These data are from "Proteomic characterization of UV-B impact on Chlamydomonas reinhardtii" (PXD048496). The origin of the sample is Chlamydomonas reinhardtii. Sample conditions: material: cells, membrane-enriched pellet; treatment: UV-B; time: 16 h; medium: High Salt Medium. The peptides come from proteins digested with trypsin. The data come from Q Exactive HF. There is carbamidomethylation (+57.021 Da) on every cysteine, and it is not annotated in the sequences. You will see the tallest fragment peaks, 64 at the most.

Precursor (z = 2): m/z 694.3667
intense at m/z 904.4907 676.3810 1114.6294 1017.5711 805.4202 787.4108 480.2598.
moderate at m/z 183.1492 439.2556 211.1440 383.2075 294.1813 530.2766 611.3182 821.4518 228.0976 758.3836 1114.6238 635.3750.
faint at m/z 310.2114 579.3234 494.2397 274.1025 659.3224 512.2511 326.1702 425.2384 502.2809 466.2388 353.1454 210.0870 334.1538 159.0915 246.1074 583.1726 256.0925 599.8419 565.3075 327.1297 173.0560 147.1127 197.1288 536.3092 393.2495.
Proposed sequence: N(+0.98)GTPIVEPVWFK
Conf.: 98%
Runners-up: none
Formula: C67H98N14O18
Monoisotopic mass: 1386.7184 Da
Explained intensity: 90%
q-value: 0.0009
Species: Chlamydomonas reinhardtii
Measured neutral mass: 1386.719 Da
Identified fragments: 147.1127 = y1, 294.1813 = y2, 480.2598 = y3, 579.3234 = y4, 676.3810 = y5, 805.4202 = y6, 904.4907 = y7, 1017.5711 = y8, 1114.6294 = y9, 173.0560 = b2, 274.1025 = b3, 787.4108 = y6-H2O, 256.0925 = b3-H2O, 353.1454 = b4-H2O, 246.1074 = a3, 183.1492 = PI-CO internal, 197.1288 = PV internal, 211.1440 = PI internal, 310.2114 = PIV internal, 326.1702 = VEP internal, 334.1538 = WF internal, 383.2075 = PVW internal, 425.2384 = VEPV internal, 439.2556 = PIVE internal, 512.2511 = EPVW internal, 530.2766 = PVWF internal, 536.3092 = PIVEP internal, 635.3750 = PIVEPV internal, 159.0915 = imm(W)